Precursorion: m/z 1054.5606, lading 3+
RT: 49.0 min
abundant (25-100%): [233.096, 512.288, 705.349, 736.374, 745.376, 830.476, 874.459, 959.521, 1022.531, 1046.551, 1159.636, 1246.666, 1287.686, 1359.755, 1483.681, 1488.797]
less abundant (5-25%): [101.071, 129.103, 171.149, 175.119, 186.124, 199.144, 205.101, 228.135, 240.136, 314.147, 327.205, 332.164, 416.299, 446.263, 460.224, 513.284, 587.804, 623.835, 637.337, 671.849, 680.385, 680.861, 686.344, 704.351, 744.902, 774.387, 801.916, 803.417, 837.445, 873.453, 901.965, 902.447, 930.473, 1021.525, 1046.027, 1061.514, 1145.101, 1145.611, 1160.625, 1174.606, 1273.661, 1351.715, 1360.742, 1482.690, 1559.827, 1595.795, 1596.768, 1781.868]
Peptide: TMVQKGEVGMLVSELAEISISEGEEVKLR (very high)
Elemental formula: C135H233N35O47S2 | Explained intensity: 70% | Cleavages seen: 22 of 28 | Protein's organism: Methanococcus maripaludis | Precursor neutral mass: 3160.660 Da | Residues whose order the peaks leave open: T1-M2, G6-E7, G23-V26, K27-L28
Identified fragments: 175.119 -> y1; 416.299 -> y3; 830.476 -> y7; 959.521 -> y8; 1046.551 -> y9; 1159.636 -> y10; 1246.666 -> y11; 623.835 -> y11++; 1359.755 -> y12; 680.385 -> y12++; 1488.797 -> y13; 744.902 -> y13++; 1559.827 -> y14; 1145.101 -> y21++; 1287.686 -> y24++; 1351.715 -> y25++; 233.096 -> b2; 332.164 -> b3; 460.224 -> b4; 774.387 -> b7; 873.453 -> b8; 930.473 -> b9; 1061.514 -> b10; 1174.606 -> b11; 587.804 -> b11++; 1273.661 -> b12; 637.337 -> b12++; 680.861 -> b13++; 745.376 -> b14++; 801.916 -> b15++; 837.445 -> b16++; 901.965 -> b17++; 671.849 -> b13-H2O++; 736.374 -> b14-H2O++; 205.101 -> a2; 186.124 -> internal KG; 228.135 -> internal VQ; 101.071 -> immonium Q; 874.459 -> b8 isotope; 1145.611 -> y21++ isotope

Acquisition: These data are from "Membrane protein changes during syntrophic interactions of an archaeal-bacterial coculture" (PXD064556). The study covers Nitratidesulfovibrio vulgaris str. Hildenborough and Methanococcus maripaludis S2. Sample details: treatment: monoculture; material: whole cells; medium: CCMA medium, anaerobic, 37 °C; time: stationary phase. The digest was prepared with trypsin. Fragment spectra were generated by HCD and measured on Orbitrap Exploris 480.